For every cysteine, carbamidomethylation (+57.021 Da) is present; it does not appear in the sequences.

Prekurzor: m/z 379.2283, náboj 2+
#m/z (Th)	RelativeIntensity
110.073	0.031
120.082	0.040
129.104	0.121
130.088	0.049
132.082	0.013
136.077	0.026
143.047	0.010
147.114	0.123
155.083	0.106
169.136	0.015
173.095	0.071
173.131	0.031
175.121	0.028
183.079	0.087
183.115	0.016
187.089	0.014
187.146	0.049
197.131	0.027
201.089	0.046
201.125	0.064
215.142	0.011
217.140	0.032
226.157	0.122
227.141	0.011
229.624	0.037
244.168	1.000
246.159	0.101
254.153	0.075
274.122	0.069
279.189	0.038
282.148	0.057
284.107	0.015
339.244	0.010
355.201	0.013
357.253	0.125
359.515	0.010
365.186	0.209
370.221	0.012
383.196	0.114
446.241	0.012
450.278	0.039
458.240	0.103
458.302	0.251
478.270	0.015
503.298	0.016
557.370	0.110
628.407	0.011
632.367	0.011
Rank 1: EAVTIPK (confidence 99%)
Mods: none; Chemical formula: C34H60N8O11; Backbone bonds with an ion: 6 of 6; Measured neutral mass: 756.442 Da
Matched peaks:
  129.10 y1-H2O
  130.09 y1-NH3
  147.11 y1
  173.10 a2
  173.13 internal-VT-CO
  183.08 b2-H2O
  183.12 internal-VT-H2O
  187.15 internal-TI-CO
  197.13 internal-TI-H2O
  201.09 b2
  201.13 internal-VT
  215.14 internal-TI
  226.16 y2-H2O
  227.14 y2-NH3
  244.17 y2
  279.19 y5²⁺
  282.15 b3-H2O
  339.24 y3-H2O
  357.25 y3
  370.22 prec-H2O²⁺
  383.20 b4-H2O
  458.30 y4
  557.37 y5
  628.41 y6

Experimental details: Biological source: Homo sapiens. For digestion, trypsin was used. Method used for fragmentation: HCD.